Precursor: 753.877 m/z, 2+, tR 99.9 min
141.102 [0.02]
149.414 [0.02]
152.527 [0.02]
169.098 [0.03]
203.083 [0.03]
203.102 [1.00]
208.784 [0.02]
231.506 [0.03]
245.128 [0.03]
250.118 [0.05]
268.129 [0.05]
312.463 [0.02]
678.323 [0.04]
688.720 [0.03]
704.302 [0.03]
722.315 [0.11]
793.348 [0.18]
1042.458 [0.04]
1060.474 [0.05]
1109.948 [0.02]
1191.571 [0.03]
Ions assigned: 203.102 -> y2, 793.348 -> b7, 722.315 -> internal PFTNFD, 1060.474 -> b10-H2O, 678.323 -> b6, 245.128 -> internal PF, 169.098 -> b2, 1191.571 -> b11, 141.102 -> a2
First choice: APFTNFDPSTLLPS
Chance of being right: 0.90
Calculated mass: 1505.7402 Da | Explained intensity: 80% | Bonds covered: 5 of 13 | Taxon: Homo sapiens | Specificity: one end was not made by the enzyme

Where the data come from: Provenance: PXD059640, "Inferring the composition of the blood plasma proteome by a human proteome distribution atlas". Source organism: Homo sapiens. The digestion used trypsin. Recorded with HCD fragmentation (instrument: Q Exactive).